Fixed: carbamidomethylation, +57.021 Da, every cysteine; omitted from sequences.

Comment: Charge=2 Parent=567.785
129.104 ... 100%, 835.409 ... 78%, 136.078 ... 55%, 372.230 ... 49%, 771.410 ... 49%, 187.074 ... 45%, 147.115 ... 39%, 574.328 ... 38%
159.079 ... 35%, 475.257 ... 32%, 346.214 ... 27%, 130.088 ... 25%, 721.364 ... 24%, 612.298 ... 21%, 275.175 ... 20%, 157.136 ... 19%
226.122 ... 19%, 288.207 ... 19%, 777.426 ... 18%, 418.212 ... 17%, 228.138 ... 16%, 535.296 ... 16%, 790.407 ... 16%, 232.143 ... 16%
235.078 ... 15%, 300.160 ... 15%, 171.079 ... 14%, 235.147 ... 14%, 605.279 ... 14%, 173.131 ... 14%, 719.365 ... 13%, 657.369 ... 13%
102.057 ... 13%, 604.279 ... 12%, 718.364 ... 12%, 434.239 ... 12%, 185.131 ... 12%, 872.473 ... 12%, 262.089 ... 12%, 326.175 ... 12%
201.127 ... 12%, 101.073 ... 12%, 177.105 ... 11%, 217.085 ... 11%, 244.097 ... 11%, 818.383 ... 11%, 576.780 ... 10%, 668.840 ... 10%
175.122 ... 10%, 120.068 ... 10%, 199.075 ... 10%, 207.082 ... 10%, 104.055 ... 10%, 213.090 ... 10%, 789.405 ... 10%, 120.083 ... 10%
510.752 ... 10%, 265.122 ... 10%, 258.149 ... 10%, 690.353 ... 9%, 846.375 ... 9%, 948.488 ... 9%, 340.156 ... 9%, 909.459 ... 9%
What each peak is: 147.115 (y(1) +K), 275.175 (y(3) +GA), 346.214 (y(4) +A), 475.257 (y(5) +E), 574.328 (y(6) +V), 721.364 (y(7) +M(ox)), 835.409 (y(8) +N), 418.212 (y(8)++), 948.488 (y(9) +I), 187.074 (b(2) +DA), 300.160 (b(3) +I), 129.104 (y(1)-H2O), 130.088 (y(1)-NH3), 201.127 (y(2)-NH3), 258.149 (y(3)-NH3), 657.369 (y(7)-CH4SO), 771.410 (y(8)-CH4SO), 818.383 (y(8)-NH3), 159.079 (a(2)), 102.057 (imm. E), 104.055 (imm. M)
Leading candidate: DAINM(ox)VEAGAK (near certain, 99%)
PTMs: oxidation on M5
Chemical formula: C46H79N13O18S
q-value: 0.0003
Source protein: Polyribonucleotide nucleotidyltransferase (pnp, A0A1D2KHP7)
Location: 183-193
Taxon: Brochothrix thermosphacta
Measured neutral mass: 1133.555 Da
Stretches of unproven order: D1-A2, G9-A10

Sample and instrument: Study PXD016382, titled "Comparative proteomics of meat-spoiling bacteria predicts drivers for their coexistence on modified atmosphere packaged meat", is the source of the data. Conditions of this sample: material: bacterial cells; medium: meat simulation medium; time: exponential growth phase. Protease used: trypsin. Instrument: Q Exactive HF-X (fragmentation by HCD).